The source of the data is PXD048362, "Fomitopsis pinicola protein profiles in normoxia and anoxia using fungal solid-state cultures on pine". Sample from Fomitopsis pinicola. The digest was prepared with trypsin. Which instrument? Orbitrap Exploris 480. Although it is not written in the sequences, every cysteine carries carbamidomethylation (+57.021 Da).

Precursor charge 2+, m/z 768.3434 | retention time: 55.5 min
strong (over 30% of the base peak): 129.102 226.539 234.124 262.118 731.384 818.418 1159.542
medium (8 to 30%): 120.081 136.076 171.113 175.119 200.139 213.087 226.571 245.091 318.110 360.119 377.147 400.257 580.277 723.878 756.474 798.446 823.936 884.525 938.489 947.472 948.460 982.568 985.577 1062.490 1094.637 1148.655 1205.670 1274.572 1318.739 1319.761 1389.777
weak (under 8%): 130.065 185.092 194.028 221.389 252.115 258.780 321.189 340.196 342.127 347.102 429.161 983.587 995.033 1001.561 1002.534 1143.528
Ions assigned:
175.119	y1 +R
731.384	y7
818.418	y8 +S
947.472	y9 +E
1062.490	y10 +D
1159.542	y11 +P
580.277	y11^2
1274.572	y12 +D
262.118	b2 +NF
377.147	b3 +D
245.091	b2-17
360.119	b3-17
234.124	a2
185.092	int(SP)
213.087	int(DP)
429.161	int(PDES)
120.081	immonium F
Possible sequences:
* NFDPDESPSGMLAR (prob. 99%)
Mods: none; Formula: C64H98N18O24S; Protein match: Rho GDP-dissociation inhibitor (FOMPIDRAFT_1022692, S8EHP0); Protein positions: 156-169; Neutral mass: 1534.672 Da
Probable co-eluting peptide: AKINNSGILALGYTQSLRPGVK, charge 3, m/z 767.44; its peaks: b2 200.139, y4 400.257, y7 756.474, b8 798.446, b10 982.568, y9 985.577, y11 1205.670, y13 1389.777